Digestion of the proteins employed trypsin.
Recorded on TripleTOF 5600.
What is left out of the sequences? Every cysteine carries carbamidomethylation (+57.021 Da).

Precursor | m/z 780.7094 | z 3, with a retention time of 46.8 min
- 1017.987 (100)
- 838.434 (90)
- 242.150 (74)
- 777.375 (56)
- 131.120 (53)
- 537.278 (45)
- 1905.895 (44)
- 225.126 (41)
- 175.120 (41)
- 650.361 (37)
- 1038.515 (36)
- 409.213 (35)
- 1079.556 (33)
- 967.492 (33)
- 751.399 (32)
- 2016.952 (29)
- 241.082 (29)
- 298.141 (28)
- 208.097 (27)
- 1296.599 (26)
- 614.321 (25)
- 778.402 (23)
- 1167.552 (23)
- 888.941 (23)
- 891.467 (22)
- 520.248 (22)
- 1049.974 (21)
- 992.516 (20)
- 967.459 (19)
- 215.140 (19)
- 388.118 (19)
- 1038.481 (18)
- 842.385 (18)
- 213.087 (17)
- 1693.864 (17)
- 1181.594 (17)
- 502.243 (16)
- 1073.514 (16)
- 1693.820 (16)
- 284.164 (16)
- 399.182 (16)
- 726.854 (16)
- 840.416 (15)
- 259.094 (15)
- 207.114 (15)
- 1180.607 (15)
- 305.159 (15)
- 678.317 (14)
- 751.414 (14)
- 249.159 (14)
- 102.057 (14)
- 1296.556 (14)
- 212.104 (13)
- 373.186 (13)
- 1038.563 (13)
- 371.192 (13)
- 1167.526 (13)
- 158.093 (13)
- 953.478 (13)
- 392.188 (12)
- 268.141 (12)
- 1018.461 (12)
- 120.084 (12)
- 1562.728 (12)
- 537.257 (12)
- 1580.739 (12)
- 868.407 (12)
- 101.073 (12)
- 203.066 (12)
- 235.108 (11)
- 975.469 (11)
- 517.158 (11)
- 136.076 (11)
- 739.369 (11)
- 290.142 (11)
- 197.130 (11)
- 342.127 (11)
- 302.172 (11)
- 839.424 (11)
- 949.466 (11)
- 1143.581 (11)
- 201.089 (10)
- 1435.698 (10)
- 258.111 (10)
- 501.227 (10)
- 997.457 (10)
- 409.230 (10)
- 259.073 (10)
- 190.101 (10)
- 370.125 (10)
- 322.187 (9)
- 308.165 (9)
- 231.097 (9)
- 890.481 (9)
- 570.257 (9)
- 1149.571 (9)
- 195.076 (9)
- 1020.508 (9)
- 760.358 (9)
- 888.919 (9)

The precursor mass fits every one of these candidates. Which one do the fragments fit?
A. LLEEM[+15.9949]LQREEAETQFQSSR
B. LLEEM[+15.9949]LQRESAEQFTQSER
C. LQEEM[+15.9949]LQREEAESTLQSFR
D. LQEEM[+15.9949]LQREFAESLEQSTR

C, LQEEM[+15.9949]LQREEAESTLQSFR. Matches (b and y ions) = 1 for A, 2 for B, 18 for C and 12 for D.

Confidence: 99%
Assignments: 120.084: imm F | 158.093: y1-NH3 | 175.120: y1 | 225.126: b2-NH3 | 242.150: b2 | 302.172: int. STL | 305.159: y2-NH3 | 322.187: y2 | 371.192: b3 | 392.188: y3-NH3 | 409.213: y3 | 520.248: y4-NH3 | 537.278: y4 | 650.361: y5 | 678.317: b11-H2O++ | 726.854: y12++ | 751.414: y6 | 760.358: b6 | 838.434: y7 | 949.466: y8-H2O | 967.492: y8 | 1017.987: y17-CH4SO++ | 1020.508: y9-H2O | 1038.515: y9 | 1049.974: y17++ | 1149.571: y10-H2O | 1167.552: y10 | 1296.599: y11 | 1435.698: y12-NH3 | 1562.728: y13-H2O | 1580.739: y13 | 1693.864: y14